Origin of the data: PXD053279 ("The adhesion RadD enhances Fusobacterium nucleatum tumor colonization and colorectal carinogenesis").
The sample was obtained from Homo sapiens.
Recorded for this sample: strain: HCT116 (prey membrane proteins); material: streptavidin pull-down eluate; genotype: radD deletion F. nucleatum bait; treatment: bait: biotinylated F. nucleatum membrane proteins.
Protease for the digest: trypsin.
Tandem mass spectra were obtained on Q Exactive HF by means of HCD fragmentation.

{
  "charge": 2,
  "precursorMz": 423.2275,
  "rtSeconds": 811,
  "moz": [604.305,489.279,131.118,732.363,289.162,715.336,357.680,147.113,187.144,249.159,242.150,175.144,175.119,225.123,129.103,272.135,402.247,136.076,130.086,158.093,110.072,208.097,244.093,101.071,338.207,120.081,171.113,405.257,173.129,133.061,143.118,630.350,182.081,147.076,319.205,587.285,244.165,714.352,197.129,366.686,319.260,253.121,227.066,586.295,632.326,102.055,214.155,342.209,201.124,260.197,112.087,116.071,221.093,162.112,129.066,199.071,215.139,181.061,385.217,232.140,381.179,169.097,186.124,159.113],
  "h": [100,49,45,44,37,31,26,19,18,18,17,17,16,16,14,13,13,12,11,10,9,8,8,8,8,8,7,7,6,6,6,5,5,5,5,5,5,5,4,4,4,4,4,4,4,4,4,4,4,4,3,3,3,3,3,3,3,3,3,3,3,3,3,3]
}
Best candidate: IQDSLGGR, 0.95; alternatively LQDSLGGR, 0.05
I/L variants: identical fragment masses.
Modified residues: none | Chemical formula: C34H60N12O13 | Error: +0.2 ppm | Intensity explained: 60% | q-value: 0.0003 | Observed mass: 844.440 Da | Stretches of unproven order: none
Fragment ions, taking the likeliest candidate: 101.071 [imm Q], 112.087 [imm R-NH3], 143.118 [internal LG-CO], 158.093 [y1-NH3], 171.113 [internal LG], 173.129 [internal SL-CO], 175.119 [y1], 201.124 [internal SL], 214.155 [a2], 225.123 [b2-NH3], 232.140 [y2], 242.150 [b2], 244.093 [internal QD], 272.135 [y3-NH3], 289.162 [y3], 357.680 [y7-H2O 2+], 366.686 [y7 2+], 385.217 [y4-NH3], 402.247 [y4], 489.279 [y5], 586.295 [y6-H2O], 587.285 [y6-NH3], 604.305 [y6], 714.352 [y7-H2O], 715.336 [y7-NH3], 732.363 [y7]